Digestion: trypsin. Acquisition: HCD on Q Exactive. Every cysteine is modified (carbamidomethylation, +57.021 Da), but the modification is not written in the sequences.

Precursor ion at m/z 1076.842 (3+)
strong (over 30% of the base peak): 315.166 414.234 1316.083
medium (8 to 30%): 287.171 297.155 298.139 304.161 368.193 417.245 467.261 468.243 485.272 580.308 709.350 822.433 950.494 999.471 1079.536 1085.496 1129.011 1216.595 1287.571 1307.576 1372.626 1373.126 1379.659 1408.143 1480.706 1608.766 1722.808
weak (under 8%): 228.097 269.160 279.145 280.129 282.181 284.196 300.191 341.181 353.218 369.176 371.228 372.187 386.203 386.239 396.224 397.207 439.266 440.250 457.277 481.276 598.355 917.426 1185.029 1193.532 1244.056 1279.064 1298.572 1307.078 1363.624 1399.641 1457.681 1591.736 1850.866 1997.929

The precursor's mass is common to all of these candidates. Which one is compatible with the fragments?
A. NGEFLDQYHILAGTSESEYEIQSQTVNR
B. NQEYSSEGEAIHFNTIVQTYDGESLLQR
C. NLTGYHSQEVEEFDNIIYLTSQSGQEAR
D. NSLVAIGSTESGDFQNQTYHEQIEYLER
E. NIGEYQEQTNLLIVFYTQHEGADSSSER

D
b and y ions matched to peaks: 0 for A, 1 for B, 2 for C, 28 for D and 2 for E.

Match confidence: confident, 99%
Peak identities: 282.181 is int(SLV-H2O), 284.196 is int(LVA), 287.171 is a3, 297.155 is b3-H2O, 298.139 is b3-NH3, 300.191 is int(SLV), 304.161 is y2, 315.166 is b3, 371.228 is int(SLVA), 386.239 is a4, 396.224 is b4-H2O, 397.207 is b4-NH3, 414.234 is b4, 417.245 is y3, 457.277 is a5, 467.261 is b5-H2O, 468.243 is b5-NH3, 485.272 is b5, 580.308 is y4, 598.355 is b6, 709.350 is y5, 822.433 is y6, 917.426 is y14-NH3++, 950.494 is y7, 999.471 is y15++, 1079.536 is y8, 1085.496 is y17++, 1129.011 is y18++, 1185.029 is y19-NH3++, 1193.532 is y19++, 1216.595 is y9, 1244.056 is y20++, 1279.064 is y21-NH3++, 1287.571 is y21++, 1307.078 is y22-H2O++, 1307.576 is y22-NH3++, 1316.083 is y22++, 1363.624 is y23-H2O++, 1372.626 is y23++, 1373.126 is y23++ 13C, 1379.659 is y10, 1399.641 is y24-NH3++, 1408.143 is y24++, 1457.681 is y25++, 1480.706 is y11, 1591.736 is y12-NH3, 1608.766 is y12, 1722.808 is y13, 1850.866 is y14, 1997.929 is y15